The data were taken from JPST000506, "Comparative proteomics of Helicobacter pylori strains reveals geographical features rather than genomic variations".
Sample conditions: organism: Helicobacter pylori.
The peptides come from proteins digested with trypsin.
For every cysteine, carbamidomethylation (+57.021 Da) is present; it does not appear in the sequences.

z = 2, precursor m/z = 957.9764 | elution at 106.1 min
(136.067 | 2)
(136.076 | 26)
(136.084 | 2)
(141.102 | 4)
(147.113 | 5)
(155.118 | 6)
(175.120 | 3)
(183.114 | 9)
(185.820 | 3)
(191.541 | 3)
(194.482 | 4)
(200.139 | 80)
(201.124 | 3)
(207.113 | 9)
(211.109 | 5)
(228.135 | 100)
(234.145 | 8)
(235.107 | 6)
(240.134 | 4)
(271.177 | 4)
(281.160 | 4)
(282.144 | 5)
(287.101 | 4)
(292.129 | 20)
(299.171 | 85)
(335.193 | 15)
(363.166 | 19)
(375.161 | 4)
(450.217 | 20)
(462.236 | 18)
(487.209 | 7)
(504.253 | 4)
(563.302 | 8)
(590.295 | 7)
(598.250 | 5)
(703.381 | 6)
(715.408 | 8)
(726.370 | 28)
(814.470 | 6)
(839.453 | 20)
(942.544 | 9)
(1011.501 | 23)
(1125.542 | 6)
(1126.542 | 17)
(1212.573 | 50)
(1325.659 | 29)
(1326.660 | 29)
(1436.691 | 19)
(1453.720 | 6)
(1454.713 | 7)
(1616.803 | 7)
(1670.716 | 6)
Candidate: NIAYQISNGDIYLDTSK
Conf.: 0.99
Mods: none
Elemental formula: C84H131N21O30
Calculated mass: 1913.9371 Da
Intensity explained: 87%
From protein: Cysteine--tRNA ligase (cysS, A0ABD7CCS3)
Residues: 131-147
Protein's organism: Helicobacter pylori
Precursor neutral mass: 1913.938 Da
Order not shown by the fragments: N1-I2, G9-D10
Annotated peaks:
136.076 imm Y
147.113 y1
183.114 internal-IS-H2O
200.139 a2
201.124 internal-IS
207.113 internal-AY-CO
211.109 b2-NH3
228.135 b2
234.145 y2
235.107 internal-AY
271.177 a3
281.160 b3-H2O
282.144 b3-NH3
287.101 internal-NGD
292.129 internal-YQ
299.171 b3
335.193 y3
363.166 internal-AYQ
450.217 y4
462.236 b4
563.302 y5
590.295 b5
703.381 b6
726.370 y6
839.453 y7
1011.501 y9
1125.542 y10
1212.573 y11
1325.659 y12
1326.660 y12 isotope
1436.691 y13-NH3
1453.720 y13
1454.713 y13 isotope